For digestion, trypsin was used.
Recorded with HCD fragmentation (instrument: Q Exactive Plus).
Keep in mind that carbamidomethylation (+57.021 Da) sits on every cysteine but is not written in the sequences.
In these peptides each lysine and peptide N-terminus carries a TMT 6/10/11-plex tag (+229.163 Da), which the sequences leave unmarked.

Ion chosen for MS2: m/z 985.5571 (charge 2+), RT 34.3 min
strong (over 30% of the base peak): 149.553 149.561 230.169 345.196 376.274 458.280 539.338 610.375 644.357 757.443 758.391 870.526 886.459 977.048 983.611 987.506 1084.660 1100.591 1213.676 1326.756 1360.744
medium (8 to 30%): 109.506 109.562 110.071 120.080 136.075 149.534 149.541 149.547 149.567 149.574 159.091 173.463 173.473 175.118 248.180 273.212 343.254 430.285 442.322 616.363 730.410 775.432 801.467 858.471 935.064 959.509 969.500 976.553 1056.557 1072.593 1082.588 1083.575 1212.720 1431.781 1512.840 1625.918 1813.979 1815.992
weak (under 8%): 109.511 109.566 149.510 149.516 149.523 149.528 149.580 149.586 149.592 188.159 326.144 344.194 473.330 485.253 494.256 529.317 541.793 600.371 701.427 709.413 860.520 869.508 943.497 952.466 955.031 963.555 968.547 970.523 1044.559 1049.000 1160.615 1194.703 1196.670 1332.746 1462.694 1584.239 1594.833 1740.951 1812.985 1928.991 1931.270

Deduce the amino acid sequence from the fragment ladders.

The neutral mass calculated from the precursor m/z 985.5571 and charge 2+ is 1969.100 Da.

From a start of water plus a proton (19.018), the y ions read from the C-terminal end:
y1 376.274: +357.256 = K(+229.16)
y2 539.338: +163.064 = Y
y3 610.375: +71.037 = A
y4 757.443: +147.068 = F
y5 870.526: +113.083 = L/I
y6 983.611: +113.085 = L/I
y7 1084.660: +101.049 = T
y8 1212.720: +128.060 = Q
y9 1326.756: +114.036 = N
y10 1512.840: +186.084 = W
y11 1625.918: +113.078 = L/I
Interval from the last y ion to the full peptide (MH+): 344.19 = D with the terminal +229.16

Take a proton (1.007) as the start and read the b series from the N-terminus:
b1 345.196: +344.189 = D with the terminal +229.16
b2 458.280: +113.084 = L/I
b3 644.357: +186.077 = W
b5 886.459: +242.102 = tentatively N + Q, order unknown
b6 987.506: +101.047 = T
b7 1100.591: +113.085 = L/I
b8 1213.676: +113.085 = L/I
b9 1360.744: +147.068 = F
b10 1431.781: +71.037 = A
b11 1594.833: +163.052 = Y
Taking water and the last b ion from MH+ leaves 357.26 = K(+229.16)

So the match is DLWNQTLLFAYK, and its mass works out to 1969.108 Da. The mass differences alone cannot distinguish L from I.

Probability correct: 99%
Marked peaks: 376.27 y1+; 539.34 y2+; 610.38 y3+; 757.44 y4+; 870.53 y5+; 983.61 y6+; 1084.66 y7+; 1212.72 y8+; 1326.76 y9+; 1512.84 y10+; 1625.92 y11+; 345.20 b1+; 458.28 b2+; 644.36 b3+; 886.46 b5+; 987.51 b6+; 1100.59 b7+; 1213.68 b8+; 1360.74 b9+; 1431.78 b10+; 1594.83 b11+; 1194.70 y8-H2O+; 969.50 b6-H2O+; 1082.59 b7-H2O+; 430.29 a2+; 616.36 a3+; 858.47 a5+; 959.51 a6+; 1072.59 a7+; 1332.75 a9+; 976.55 prec-H2O++; 977.05 prec-NH3++; 120.08 F immonium; 136.08 Y immonium; 159.09 W immonium; 230.17 cleaved tag